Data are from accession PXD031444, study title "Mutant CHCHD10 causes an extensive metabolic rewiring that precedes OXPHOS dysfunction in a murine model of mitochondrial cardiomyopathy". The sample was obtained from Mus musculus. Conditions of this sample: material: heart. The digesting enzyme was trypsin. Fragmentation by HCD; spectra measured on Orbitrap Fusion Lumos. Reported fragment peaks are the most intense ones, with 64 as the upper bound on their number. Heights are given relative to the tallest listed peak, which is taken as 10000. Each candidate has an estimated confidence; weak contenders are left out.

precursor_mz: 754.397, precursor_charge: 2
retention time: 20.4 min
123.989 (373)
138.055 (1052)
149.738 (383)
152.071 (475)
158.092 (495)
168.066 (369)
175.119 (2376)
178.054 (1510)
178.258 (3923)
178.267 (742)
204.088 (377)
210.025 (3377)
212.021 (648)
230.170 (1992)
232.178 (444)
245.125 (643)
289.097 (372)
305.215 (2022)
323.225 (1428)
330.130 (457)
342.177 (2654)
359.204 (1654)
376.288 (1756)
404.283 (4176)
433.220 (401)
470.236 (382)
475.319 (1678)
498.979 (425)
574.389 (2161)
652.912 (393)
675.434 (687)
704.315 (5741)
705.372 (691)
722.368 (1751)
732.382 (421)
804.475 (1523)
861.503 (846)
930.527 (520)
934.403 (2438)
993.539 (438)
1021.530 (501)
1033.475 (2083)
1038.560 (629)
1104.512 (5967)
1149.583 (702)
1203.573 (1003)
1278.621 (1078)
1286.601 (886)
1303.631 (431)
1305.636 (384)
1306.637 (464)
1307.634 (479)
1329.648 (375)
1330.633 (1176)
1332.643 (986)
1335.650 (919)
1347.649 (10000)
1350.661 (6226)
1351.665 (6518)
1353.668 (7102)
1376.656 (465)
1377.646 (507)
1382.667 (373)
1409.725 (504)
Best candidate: [TMTpro]-VAVTEGC[Carbamidomethyl]QPSR
Probability: 99%
PTMs: a TMTpro tag on the N-terminus and carbamidomethylation on C7
Molecular formula: C56[13C]7H107N17[15N]2O21S
Calculated monoisotopic mass: 1506.7785 Da
Explained intensity: 39%
Stretches of unproven order: P9-S10
Identified fragments:
* 1104.512 = y10
* 704.315 = y6
* 404.283 = b1
* 342.177 = y3-NH3
* 934.403 = y8
* 175.119 = y1
* 574.389 = b3
* 1033.475 = y9
* 305.215 = tag ion
* 376.288 = a1
* 475.319 = b2
* 359.204 = y3
* 804.475 = b5
* 861.503 = b6
* 1149.583 = b8
* 675.434 = b4
* 245.125 = y2-NH3
* 1021.530 = b7
* 158.092 = y1-NH3
* 993.539 = a7
* 470.236 = y4-NH3